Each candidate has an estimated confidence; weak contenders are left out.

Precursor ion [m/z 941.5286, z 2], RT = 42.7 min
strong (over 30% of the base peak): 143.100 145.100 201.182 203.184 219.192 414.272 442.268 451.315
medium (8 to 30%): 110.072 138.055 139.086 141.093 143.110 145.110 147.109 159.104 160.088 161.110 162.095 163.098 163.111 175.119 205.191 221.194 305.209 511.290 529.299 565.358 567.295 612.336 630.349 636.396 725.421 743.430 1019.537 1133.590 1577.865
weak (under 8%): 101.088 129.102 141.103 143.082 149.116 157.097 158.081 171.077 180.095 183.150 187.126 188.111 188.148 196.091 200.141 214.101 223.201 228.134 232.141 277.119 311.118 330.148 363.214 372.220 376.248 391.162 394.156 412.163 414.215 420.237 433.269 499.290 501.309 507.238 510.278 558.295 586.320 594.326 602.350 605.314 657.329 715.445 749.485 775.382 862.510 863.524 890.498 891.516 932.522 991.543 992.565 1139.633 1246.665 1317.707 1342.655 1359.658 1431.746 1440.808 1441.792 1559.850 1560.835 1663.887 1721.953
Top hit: [+304.2054]-HSTIFENLANK[+304.2054]
Posterior probability: 0.99
Also possible: none found
Modified residues: an iTRAQ 8-plex tag on the N-terminus and an iTRAQ 8-plex tag on K11 | Chemical formula: C70[13C]14H136N22[15N]2O24 | Monoisotopic mass: 1881.0570 Da | Precursor error: -7.6 ppm | Intensity explained: 37% | Bonds covered: 10 of 10 | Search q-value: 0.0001 | Species: Homo sapiens | Stretches of unproven order: none
Peak identities: {"y1": 451.32, "y2": 565.36, "y3": 636.40, "y4": 749.49, "y5": 863.52, "y6": 992.57, "y7": 1139.63, "y10": 1440.81, "b1": 442.27, "b2": 529.30, "b3": 630.35, "b4": 743.43, "b5": 890.50, "b6": 1019.54, "b6(2+)": 510.28, "b7": 1133.59, "b7(2+)": 567.30, "b8": 1246.67, "b9": 1317.71, "b10": 1431.75, "b2-H2O": 511.29, "b3-H2O": 612.34, "b4-H2O": 725.42, "b7-H2O(2+)": 558.30, "a1": 414.27, "a2": 501.31, "a3": 602.35, "a5": 862.51, "a6": 991.54, "parent-H2O(2+)": 932.52, "int FEN": 391.16, "immonium H": 110.07, "intact tag": 305.21}

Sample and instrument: Sample origin: Homo sapiens. Protease: trypsin. The data come from Q Exactive.